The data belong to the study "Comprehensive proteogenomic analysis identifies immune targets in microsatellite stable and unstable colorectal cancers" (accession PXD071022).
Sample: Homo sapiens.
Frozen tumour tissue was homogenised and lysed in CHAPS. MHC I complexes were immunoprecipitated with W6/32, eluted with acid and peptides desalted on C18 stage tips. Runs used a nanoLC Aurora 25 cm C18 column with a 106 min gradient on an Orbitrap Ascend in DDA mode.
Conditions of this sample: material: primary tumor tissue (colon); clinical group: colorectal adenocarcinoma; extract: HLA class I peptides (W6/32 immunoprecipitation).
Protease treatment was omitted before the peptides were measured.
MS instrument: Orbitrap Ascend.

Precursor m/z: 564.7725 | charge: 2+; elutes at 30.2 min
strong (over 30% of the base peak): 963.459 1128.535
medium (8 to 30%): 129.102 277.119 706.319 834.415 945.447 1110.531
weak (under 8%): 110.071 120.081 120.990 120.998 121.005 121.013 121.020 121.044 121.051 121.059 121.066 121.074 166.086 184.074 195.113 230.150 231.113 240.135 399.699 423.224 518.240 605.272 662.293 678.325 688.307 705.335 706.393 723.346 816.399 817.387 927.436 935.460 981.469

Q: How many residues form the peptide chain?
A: Peptide length = 9 residues.

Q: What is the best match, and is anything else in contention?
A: {"RTMESTKEF": "99%"}

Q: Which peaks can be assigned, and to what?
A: {"y1": 166.086, "y3": 423.224, "b4": 518.240, "b5": 605.272, "b6": 706.319, "b7": 834.415, "b8": 963.459, "y2-H2O": 277.119, "b6-H2O": 688.307, "b7-H2O": 816.399, "b7-NH3": 817.387, "b8-H2O": 945.447, "a6": 678.325, "a8": 935.460, "parent": 1128.535, "int(TK)": 230.150, "imm F": 120.081}

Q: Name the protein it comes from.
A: UDP-N-acetylhexosamine pyrophosphorylase (UAP1, Q16222), residues 169 to 177.